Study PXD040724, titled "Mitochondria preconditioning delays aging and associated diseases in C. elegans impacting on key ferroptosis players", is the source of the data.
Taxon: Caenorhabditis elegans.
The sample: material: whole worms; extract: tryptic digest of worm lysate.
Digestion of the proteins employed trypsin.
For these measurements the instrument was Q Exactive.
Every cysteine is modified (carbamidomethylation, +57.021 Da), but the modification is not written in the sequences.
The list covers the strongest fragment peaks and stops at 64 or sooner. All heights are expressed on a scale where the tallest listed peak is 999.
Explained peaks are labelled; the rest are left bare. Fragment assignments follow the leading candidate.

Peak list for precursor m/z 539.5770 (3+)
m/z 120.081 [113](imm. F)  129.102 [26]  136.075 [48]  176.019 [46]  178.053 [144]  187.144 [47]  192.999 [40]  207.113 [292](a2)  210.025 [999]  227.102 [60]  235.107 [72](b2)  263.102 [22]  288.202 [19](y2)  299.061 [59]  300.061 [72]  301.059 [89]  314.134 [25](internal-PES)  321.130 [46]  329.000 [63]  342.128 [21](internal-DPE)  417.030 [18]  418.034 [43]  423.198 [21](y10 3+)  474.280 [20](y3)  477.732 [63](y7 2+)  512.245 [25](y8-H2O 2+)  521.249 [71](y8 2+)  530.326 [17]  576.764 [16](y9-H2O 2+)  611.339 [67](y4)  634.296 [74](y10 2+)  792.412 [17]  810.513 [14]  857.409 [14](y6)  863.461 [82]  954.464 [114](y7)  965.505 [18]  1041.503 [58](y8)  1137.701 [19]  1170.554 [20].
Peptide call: SFDPESPMDHWLR (0.99)
Modifications: none | Formula: C72H101N19O22S | Calculated monoisotopic mass: 1615.7089 Da | Mass error: +0.2 ppm | Backbone bonds with an ion: 8 of 12 | Source protein: Carbonic anhydrase (bca-2, D3NQA9) | Protein's organism: Caenorhabditis elegans | Neutral mass: 1615.709 Da | Residues the ladder does not order: S1-F2, P4-E5, M8-D9, L12-R13